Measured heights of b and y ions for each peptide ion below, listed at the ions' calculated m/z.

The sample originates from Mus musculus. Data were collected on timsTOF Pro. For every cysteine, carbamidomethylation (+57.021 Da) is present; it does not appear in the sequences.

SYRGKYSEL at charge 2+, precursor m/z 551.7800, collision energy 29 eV
348.177; 253 y3 / 407.204; 353 b3 / 464.225; 95 b4 / 511.240; 298 y4 / 592.320; 999 b5
639.335; 132 y5 / 696.356; 224 y6 / 755.383; 242 b6 / 842.416; 367 b7 / 852.457; 246 y7
971.458; 268 b8 / 1015.521; 70 y8

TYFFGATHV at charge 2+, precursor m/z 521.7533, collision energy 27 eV
356.193; 596 y3 / 412.187; 534 b3 / 427.230; 403 y4 / 484.251; 714 y5 / 616.277; 416 b5
631.320; 862 y6 / 778.388; 999 y7 / 941.452; 372 y8

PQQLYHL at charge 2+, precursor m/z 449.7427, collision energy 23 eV
354.177; 464 b3 / 432.224; 339 y3 / 467.261; 544 b4 / 545.308; 749 y4 / 630.325; 473 b5
673.367; 606 y5 / 767.383; 303 b6 / 801.425; 999 y6

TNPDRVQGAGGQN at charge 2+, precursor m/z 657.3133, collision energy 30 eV
375.162; 471 y4 / 428.178; 240 b4 / 446.199; 496 y5 / 503.221; 783 y6 / 584.279; 431 b5
631.279; 471 y7 / 683.347; 647 b6 / 730.348; 512 y8 / 811.406; 543 b7 / 868.427; 280 b8
939.464; 999 b9 / 996.486; 400 b10 / 1001.476; 272 y10 / 1053.507; 264 b11 / 1098.529; 376 y11

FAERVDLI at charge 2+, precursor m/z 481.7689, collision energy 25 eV
504.257; 451 b4 / 603.325; 999 b5 / 718.352; 849 b6 / 744.425; 473 y6 / 815.462; 999 y7
831.436; 988 b7

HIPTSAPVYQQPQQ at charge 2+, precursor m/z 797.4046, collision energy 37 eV
372.188; 999 y3 / 449.251; 656 b4 / 500.246; 383 y4 / 536.283; 424 b5 / 607.320; 157 b6
704.373; 296 b7 / 791.368; 197 y6 / 803.441; 256 b8 / 966.504; 64 b9 / 987.489; 232 y8
1094.563; 58 b10

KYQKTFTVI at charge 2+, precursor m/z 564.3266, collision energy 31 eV
420.224; 999 b3 / 479.286; 675 y4 / 548.319; 462 b4 / 649.367; 426 b5 / 708.429; 518 y6
796.435; 712 b6 / 836.488; 351 y7 / 897.483; 740 b7 / 996.551; 601 b8 / 999.551; 620 y8

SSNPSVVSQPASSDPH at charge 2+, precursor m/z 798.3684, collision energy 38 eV
368.156; 313 y3 / 455.188; 346 y4 / 473.199; 513 b5 / 542.221; 413 y5 / 572.267; 513 b6
613.258; 280 y6 / 671.336; 340 b7 / 710.310; 999 y7 / 758.368; 67 b8 / 838.369; 506 y8
886.427; 280 b9 / 925.401; 446 y9 / 1024.469; 213 y10 / 1054.516; 373 b11

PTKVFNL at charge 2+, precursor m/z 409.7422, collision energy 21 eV
327.203; 539 b3 / 393.213; 428 y3 / 426.271; 793 b4 / 492.282; 491 y4 / 573.340; 999 b5
620.377; 745 y5 / 687.382; 666 b6 / 721.424; 706 y6

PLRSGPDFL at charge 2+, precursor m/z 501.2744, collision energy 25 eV
367.245; 599 b3 / 491.250; 361 y4 / 511.299; 239 b5 / 635.304; 251 y6 / 723.378; 999 b7
791.405; 322 y7 / 870.447; 387 b8 / 904.489; 258 y8

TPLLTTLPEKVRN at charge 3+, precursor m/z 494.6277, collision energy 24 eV
371.714; 687 y6²⁺ / 425.276; 440 b4 / 428.256; 616 y7²⁺ / 516.325; 312 y4 / 526.324; 344 b5
529.304; 999 y9²⁺ / 585.846; 519 y10²⁺ / 627.371; 72 b6 / 642.388; 927 y11²⁺ / 645.368; 384 y5
690.914; 448 y12²⁺ / 740.455; 576 b7 / 742.421; 224 y6 / 1057.600; 416 y9